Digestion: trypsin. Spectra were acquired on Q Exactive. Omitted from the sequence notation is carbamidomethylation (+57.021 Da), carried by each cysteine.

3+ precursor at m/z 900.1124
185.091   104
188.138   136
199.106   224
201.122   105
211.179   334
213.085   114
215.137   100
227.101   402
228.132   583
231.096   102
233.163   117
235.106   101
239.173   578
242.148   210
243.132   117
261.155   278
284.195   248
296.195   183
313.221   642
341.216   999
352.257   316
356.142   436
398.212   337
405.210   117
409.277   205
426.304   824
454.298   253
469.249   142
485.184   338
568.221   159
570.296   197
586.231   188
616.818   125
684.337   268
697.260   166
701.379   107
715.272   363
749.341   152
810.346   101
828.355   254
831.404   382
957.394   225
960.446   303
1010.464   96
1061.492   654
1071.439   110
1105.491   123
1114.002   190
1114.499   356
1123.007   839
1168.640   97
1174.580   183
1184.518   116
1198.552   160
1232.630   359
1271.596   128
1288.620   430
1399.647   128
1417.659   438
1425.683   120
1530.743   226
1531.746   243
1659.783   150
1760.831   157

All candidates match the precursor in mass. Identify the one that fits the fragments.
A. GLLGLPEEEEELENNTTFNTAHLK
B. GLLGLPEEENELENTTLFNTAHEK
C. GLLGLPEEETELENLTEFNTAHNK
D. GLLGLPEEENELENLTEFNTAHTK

C

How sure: 0.99
Ions assigned:
ion	m/z
y2	261.155
y3	398.212
y4	469.249
y5	570.296
y6	684.337
y7	831.404
y8	960.446
y9	1061.492
y10	1174.580
y11	1288.620
y12	1417.659
y13	1530.743
y14	1659.783
y15	1760.831
y19++	1123.007
b3	284.195
b4	341.216
b5	454.298
y11-NH3	1271.596
y12-H2O	1399.647
y19-H2O++	1114.002
y19-NH3++	1114.499
a4	313.221
a5	426.304
int PE-CO	199.106
int ET-H2O	213.085
int LT	215.137
int PE	227.101
int NL	228.132
int ET	231.096
int EL	243.132
int PEE	356.142
int PEEE	485.184
int PEEET	586.231
int PEEETE	715.272
y13 13C	1531.746